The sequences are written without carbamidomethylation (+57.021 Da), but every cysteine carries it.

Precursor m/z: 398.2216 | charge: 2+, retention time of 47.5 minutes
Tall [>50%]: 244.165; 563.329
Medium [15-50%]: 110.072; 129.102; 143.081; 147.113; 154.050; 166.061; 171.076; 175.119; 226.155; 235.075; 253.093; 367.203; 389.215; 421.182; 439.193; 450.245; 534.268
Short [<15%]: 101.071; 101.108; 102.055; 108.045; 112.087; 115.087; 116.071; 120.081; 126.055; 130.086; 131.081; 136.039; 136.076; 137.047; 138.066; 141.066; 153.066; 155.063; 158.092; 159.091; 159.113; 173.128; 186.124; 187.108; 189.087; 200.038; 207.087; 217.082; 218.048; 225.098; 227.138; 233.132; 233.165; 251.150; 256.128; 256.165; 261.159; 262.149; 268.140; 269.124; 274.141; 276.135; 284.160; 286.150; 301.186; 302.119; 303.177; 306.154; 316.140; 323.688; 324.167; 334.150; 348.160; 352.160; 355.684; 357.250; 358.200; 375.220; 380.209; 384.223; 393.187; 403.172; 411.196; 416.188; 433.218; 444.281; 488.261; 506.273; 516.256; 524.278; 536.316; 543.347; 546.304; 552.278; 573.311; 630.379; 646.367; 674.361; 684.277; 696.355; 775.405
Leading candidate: [+27.9949]-HSVSLPK
Confidence: 85%
Alternative assignments: another sequence or form - 15%
Error: -0.0 ppm
Matched intensity: 41%
Cleavages seen: 6 of 6
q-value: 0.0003
Protein match: MICOS complex subunit Mic27 (Apool, Q78IK4)
Organism: Mus musculus
Neutral mass: 794.429 Da
Order taken from the database: none
Peak assignments: 101.108 = immonium K; 110.072 = immonium H; 129.102 = y_1-H2O+; 130.086 = y_1-NH3+; 138.066 = a_1+; 147.113 = y_1+; 166.061 = b_1+; 225.098 = a_2+; 226.155 = y_2-H2O+; 227.138 = y_2-NH3+; 244.165 = y_2+; 253.093 = b_2+; 256.128 = int(SVS-H2O); 274.141 = int(SVS); 324.167 = a_3+; 334.150 = b_3-H2O+; 352.160 = b_3+; 357.250 = y_3+; 389.215 = precursor-H2O++; 411.196 = a_4+; 421.182 = b_4-H2O+; 439.193 = b_4+; 444.281 = y_4+; 534.268 = b_5-H2O+; 543.347 = y_5+; 552.278 = b_5+; 630.379 = y_6+

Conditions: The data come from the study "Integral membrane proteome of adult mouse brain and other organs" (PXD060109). The sample was taken from Mus musculus. Recorded for this sample: genotype: wild type; material: heart; extract: integral membrane fraction (carbonate-extracted); time: adult. The sample was digested using trypsin.